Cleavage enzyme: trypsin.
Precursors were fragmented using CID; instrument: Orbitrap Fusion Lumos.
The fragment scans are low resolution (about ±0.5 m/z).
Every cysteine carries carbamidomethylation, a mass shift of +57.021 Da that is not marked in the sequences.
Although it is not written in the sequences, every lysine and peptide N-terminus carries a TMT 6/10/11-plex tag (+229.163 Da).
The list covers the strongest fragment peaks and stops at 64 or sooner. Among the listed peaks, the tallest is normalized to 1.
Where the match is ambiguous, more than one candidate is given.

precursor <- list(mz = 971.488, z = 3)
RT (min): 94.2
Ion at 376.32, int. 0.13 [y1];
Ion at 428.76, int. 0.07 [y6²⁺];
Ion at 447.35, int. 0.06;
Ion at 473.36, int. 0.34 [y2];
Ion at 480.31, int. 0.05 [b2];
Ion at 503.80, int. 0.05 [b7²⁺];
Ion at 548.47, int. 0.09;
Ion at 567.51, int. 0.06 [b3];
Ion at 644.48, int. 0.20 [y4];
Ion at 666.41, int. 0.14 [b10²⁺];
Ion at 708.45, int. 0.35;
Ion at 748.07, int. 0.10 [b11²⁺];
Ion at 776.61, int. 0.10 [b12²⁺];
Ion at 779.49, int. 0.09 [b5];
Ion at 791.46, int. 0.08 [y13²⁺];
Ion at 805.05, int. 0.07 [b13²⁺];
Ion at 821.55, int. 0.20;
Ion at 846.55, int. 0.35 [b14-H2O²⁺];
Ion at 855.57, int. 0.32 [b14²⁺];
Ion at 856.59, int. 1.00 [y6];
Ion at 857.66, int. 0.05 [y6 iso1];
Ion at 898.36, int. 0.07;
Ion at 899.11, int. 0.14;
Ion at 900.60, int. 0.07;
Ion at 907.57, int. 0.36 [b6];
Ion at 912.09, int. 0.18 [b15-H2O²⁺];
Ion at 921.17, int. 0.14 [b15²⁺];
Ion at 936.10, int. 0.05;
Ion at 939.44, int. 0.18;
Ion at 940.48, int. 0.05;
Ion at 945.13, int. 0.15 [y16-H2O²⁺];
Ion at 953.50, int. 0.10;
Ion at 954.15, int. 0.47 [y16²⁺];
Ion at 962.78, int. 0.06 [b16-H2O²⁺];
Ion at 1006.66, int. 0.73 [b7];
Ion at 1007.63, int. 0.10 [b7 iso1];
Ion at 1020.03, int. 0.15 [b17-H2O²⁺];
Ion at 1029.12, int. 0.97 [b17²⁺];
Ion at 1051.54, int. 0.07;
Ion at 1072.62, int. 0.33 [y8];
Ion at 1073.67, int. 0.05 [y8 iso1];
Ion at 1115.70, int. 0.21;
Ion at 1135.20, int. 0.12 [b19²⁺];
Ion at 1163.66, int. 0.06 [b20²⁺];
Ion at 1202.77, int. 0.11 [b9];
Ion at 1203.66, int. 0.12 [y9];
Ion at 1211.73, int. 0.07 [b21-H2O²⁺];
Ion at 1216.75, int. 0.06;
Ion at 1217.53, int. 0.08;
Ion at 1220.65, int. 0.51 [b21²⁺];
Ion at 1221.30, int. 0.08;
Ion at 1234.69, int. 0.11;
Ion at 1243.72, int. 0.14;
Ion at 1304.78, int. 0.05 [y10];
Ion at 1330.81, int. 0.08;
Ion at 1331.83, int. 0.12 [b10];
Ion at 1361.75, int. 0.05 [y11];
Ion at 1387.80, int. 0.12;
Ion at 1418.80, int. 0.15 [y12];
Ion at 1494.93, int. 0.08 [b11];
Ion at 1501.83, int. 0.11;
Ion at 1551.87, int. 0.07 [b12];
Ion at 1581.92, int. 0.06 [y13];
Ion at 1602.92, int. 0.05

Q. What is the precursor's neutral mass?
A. The calculation (m/z − 1.00728) × 3 returns 2911.442 Da.

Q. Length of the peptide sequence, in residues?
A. 23 residues in total.

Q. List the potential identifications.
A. HISPDQVPVEYGGTMTDPDGNPK [99%]

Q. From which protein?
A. SEC14-like protein 2 (SEC14L2, O76054), residues 231 to 253.

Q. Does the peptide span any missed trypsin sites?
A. Zero.

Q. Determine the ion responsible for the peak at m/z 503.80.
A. The identity of the m/z 503.80 peak is b7²⁺: the first 7 residues (HISPDQV), charge 2+.

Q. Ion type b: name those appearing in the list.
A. b2, b3, b5, b6, b7, b9, b10, b11, b12, b13, b14, b15, b17, b19, b20 and b21.